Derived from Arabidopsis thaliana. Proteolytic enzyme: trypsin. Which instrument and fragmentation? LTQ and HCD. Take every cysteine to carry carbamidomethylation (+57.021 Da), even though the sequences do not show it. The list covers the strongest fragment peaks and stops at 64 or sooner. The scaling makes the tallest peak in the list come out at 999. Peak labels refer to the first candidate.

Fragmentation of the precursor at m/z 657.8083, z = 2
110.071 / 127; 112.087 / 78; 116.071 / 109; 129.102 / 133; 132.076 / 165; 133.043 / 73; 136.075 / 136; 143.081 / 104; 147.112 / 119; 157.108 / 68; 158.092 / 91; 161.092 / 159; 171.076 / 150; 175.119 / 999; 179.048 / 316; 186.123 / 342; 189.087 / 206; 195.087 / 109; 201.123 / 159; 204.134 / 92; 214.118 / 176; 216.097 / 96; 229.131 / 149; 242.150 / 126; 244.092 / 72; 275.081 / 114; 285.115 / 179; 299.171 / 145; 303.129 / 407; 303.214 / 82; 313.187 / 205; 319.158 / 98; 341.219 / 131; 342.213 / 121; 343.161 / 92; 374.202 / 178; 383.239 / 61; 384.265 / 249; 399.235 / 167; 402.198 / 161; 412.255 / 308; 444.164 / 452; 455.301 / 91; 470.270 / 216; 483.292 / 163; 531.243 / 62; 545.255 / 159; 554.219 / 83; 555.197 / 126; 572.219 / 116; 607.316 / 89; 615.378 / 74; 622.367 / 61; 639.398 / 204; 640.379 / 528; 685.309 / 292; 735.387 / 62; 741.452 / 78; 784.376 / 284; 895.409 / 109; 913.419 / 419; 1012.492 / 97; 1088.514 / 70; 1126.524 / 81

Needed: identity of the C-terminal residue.
C = cysteine.

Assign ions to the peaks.
179.048  y1+ +C
444.164  y4+ +HGA
572.219  y5+ +Q
685.309  y6+ +I
343.161  y6++
784.376  y7+ +V
913.419  y8+ +E
1012.492  y9+ +V
1126.524  y10+ +N
189.087  b2+ +ST
303.129  b3+ +N
402.198  b4+ +V
531.243  b5+ +E
555.197  y5-NH3+
895.409  y8-H2O+
171.076  b2-H2O+
285.115  b3-H2O+
161.092  a2+
374.202  a4+
341.219  int VIQ
110.071  imm. H
133.043  imm. C(cam)

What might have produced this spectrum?
STNVEVIQHGAC
Conf.: 99%
Next best: none close